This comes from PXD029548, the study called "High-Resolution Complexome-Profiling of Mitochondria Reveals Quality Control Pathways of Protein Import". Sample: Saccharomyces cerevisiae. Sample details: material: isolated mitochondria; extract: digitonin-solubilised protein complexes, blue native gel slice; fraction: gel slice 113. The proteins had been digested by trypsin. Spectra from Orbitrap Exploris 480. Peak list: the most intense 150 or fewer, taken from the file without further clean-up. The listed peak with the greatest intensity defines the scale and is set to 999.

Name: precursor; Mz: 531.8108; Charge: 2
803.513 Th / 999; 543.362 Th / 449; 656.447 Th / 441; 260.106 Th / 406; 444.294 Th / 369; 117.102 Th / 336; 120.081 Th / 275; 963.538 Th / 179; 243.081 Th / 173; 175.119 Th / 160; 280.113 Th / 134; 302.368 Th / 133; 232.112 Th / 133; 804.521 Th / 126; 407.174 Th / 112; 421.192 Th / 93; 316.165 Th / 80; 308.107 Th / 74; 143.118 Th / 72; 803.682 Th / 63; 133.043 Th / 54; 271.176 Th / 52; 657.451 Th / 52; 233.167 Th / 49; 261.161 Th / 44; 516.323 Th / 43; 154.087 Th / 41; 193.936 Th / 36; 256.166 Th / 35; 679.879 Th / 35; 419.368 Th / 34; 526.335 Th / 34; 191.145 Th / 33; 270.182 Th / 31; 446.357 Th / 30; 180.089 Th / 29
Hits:
1) VC(cam)FLVGVLR	99%
Modifications: carbamidomethylation on C2 | Chemical formula: C49H83N13O11S | Calculated mass: 1061.6056 Da | Error: +1.4 ppm | Bond coverage: 6 of 8 | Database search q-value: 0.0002 | Protein match: Protein CWH43 (CWH43, P25618) | Residues: 92-100 | Taxon: Saccharomyces cerevisiae | Neutral mass: 1061.607 Da
Matched peaks: 120.081: F immonium, 133.043: C(cam) immonium, 175.119: y1, 232.112: a2, 233.167: FL-CO internal, 256.166: VGV internal, 260.106: b2, 261.161: FL internal, 270.182: LVG internal, 271.176: y2-NH3, 280.113: C(cam)F-CO internal, 308.107: C(cam)F internal, 407.174: b3, 421.192: C(cam)FL internal, 444.294: y4, 526.335: y5-NH3, 543.362: y5, 656.447: y6, 657.451: y6 iso1, 803.513: y7, 804.521: y7 iso1, 963.538: y8